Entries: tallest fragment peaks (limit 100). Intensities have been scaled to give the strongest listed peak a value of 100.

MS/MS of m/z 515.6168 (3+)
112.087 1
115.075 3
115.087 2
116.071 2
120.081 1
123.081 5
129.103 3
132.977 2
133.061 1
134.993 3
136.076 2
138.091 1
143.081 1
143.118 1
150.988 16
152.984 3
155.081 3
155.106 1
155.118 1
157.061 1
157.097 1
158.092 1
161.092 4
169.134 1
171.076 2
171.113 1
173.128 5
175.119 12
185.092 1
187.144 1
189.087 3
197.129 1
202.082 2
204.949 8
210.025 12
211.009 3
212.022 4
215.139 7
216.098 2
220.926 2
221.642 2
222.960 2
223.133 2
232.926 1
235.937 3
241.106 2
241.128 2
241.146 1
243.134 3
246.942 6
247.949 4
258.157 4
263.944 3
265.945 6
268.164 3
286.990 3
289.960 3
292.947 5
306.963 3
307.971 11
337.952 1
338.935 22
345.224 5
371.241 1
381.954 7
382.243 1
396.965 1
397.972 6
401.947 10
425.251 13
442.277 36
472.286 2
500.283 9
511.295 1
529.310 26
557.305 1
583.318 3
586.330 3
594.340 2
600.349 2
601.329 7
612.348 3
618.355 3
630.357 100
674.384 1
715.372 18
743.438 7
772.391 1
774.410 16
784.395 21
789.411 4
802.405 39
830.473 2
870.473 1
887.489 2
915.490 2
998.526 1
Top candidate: TRLETNSITSPGLR, firm, 99%
Chemical formula: C64H113N21O23
Monoisotopic mass: 1543.8318 Da
Error: -2.1 ppm
Intensity explained: 65%
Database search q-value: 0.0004
Neutral mass: 1543.829 Da
Peak identities:
175.12,y1
345.22,y3
442.28,y4
221.64,y4^2
529.31,y5
630.36,y6
743.44,y7
830.47,y8
258.16,b2
371.24,b3
500.28,b4
601.33,b5
715.37,b6
802.41,b7
915.49,b8
158.09,y1-NH3
425.25,y4-NH3
511.30,y5-H2O
612.35,y6-H2O
241.13,b2-NH3
583.32,b5-H2O
784.40,b7-H2O
998.53,b9-H2O
472.29,a4
774.41,a7
887.49,a8
143.12,internal-GL-CO
155.08,internal-PG
157.10,internal-SP-CO
161.09,internal-TS-CO
171.08,internal-TS-H2O
171.11,internal-GL
185.09,internal-SP
187.14,internal-IT-CO
189.09,internal-TS
197.13,internal-IT-H2O
202.08,internal-NS
215.14,internal-IT
216.10,internal-TN
243.13,internal-LE
268.16,internal-PGL
112.09,R-NH3 immonium

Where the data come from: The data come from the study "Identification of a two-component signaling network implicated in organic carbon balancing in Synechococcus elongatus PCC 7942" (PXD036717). The origin of the sample is Synechococcus elongatus PCC 7942 = FACHB-805. Sample details: strain: PCC 7942; material: cells; genotype: sucrose export strain (CscB-SPS); extract: streptavidin-enriched biotinylated proteins; comparison: ManS-APEX2 bait versus parent strain without fusion. Proteolysis: trypsin. Data were collected on Q Exactive. Fragment peaks have been charge-reduced to 1+ wherever their charge could be determined.